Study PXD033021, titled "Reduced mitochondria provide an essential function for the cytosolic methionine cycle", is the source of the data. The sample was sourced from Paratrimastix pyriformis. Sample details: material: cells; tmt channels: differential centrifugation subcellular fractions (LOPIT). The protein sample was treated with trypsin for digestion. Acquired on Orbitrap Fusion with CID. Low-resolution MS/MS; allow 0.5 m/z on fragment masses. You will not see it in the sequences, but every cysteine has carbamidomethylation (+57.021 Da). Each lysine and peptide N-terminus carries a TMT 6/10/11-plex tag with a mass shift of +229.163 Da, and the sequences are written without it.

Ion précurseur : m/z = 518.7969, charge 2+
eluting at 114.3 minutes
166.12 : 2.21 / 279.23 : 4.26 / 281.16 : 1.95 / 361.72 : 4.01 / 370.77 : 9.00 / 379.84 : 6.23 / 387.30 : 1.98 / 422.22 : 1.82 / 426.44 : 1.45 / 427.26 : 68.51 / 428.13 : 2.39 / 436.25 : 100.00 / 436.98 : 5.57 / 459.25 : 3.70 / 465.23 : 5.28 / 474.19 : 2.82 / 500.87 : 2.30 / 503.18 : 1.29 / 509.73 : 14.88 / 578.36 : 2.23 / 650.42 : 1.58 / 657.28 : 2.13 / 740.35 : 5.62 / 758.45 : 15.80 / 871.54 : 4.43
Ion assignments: y1 = 166.12; y2 = 279.23; b3 = 459.25; parent-H2O^2 = 509.73; y5 = 578.36; b5 = 657.28; b6-H2O = 740.35; b6 = 758.45; b7 = 871.54
Best candidate: ASAPTTLF (high, 99%)
Molecular formula: C45[13C]4H78N9[15N]O14
Monoisotopic mass: 1035.5804 Da
Explained intensity: 20%
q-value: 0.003
Protein's organism: Paratrimastix pyriformis
Measured neutral mass: 1035.579 Da